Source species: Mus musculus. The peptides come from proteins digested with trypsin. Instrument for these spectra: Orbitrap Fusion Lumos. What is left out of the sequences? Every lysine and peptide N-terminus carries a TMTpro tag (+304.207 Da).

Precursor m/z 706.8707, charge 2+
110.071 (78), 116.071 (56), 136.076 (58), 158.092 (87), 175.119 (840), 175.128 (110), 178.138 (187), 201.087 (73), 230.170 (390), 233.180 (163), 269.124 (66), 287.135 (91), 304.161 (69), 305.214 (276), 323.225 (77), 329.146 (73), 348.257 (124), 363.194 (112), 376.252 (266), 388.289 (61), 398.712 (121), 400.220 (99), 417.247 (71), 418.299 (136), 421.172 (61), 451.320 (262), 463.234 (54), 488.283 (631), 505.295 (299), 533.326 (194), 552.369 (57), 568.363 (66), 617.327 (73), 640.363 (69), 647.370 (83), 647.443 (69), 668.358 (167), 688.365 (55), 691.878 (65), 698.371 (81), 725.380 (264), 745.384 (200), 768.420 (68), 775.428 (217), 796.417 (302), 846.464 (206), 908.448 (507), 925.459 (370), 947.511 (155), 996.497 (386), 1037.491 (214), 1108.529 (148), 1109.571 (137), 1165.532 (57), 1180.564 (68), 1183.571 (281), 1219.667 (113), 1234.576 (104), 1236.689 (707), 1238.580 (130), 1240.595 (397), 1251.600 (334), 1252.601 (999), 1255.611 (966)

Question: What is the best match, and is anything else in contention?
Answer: AEYGAEALER (prob. 99%)

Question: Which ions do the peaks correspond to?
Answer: immonium Y (136.08); y1-17 (158.09); y1 (175.12); internal AE (201.09); y2-17 (287.14); y2 (304.16); whole tag (305.21); internal GAEA (329.15); a1 (348.26); b1 (376.25); y3-17 (400.22); y3 (417.25); internal EYGA (421.17); y4 (488.28); b2 (505.30); y5 (617.33); a3 (640.36); b3 (668.36); y6 (688.37); b4 (725.38); y7 (745.38); a5 (768.42); b5 (796.42); y8 (908.45); b6 (925.46); b7 (996.50); y9 (1037.49); b8 (1109.57)

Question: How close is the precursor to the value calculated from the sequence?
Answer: The m/z should be 706.8707 in theory, so the error is 0.0 ppm.

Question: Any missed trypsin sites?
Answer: Zero.

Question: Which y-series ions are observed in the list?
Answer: y1, y2, y3, y4, y5, y6, y7, y8 and y9.

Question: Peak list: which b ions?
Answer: b1, b2, b3, b4, b5, b6, b7 and b8.